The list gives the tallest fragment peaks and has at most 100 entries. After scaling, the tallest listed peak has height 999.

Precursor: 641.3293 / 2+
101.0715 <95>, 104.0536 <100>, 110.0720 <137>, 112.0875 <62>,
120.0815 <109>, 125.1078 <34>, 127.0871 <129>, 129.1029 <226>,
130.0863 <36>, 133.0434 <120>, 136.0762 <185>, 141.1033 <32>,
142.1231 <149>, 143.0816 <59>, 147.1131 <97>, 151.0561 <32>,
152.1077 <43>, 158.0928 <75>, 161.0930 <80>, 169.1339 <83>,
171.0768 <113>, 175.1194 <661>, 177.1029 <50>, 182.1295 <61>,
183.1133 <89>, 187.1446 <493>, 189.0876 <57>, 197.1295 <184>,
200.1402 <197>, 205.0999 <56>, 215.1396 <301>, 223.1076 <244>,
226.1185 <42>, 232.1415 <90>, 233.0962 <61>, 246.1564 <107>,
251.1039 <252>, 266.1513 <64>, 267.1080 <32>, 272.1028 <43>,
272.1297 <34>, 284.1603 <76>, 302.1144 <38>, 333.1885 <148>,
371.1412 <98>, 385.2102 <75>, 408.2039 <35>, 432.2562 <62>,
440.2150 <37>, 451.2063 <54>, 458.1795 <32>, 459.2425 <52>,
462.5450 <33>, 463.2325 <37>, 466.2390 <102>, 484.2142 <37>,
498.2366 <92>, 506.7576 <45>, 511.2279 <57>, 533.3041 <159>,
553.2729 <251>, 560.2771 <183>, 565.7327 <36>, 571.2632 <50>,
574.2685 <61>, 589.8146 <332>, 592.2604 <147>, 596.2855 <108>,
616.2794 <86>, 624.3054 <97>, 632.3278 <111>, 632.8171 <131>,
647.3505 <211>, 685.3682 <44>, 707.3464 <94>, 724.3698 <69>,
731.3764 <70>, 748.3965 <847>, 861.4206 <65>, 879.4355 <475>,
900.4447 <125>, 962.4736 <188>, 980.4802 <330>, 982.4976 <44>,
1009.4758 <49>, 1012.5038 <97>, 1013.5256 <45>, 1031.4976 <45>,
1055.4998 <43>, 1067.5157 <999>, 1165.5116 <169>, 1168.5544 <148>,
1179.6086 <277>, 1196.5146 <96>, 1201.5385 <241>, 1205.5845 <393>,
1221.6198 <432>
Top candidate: LTSTMTNTVSAR [99%]
Mods: none; Theoretical neutral mass: 1280.6395 Da; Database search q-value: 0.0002; Protein match: Methyl-accepting chemotaxis protein II (tar, A0A7H8UFM5); Residues: 515-526; Observed mass: 1280.644 Da; Stretches of unproven order: none
Labelled peaks: 104.05 Imm-M | 112.09 Imm-R-NH3 | 158.09 y1-NH3 | 161.09 internal TS-CO | 171.08 internal TS-H2O | 175.12 y1 | 187.14 a2 | 189.09 internal TS | 197.13 b2-H2O | 205.10 internal TM-CO | 215.14 b2 | 233.10 internal TM | 246.16 y2 | 284.16 b3-H2O | 333.19 y3 | 385.21 b4-H2O | 432.26 y4 | 533.30 y5 | 632.33 parent-H2O++ | 632.82 parent-NH3++ | 647.35 y6 | 731.38 y7-NH3 | 748.40 y7 | 861.42 y8-H2O | 879.44 y8 | 962.47 y9-H2O | 980.48 y9 | 1067.52 y10 | 1168.55 y11

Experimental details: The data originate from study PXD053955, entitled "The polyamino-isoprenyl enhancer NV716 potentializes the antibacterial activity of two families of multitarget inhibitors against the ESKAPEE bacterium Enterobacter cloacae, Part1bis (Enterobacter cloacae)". The biological source of the sample is Enterobacter cloacae. Experimental condition: strain: ATCC 23355; material: cell lysate; extract: streptavidin enrichment of click-labelled proteins. Enzymatic digestion was performed using trypsin. Instrument for these spectra: Q Exactive Plus. Charge deconvolution was applied to those fragments whose charge was readable.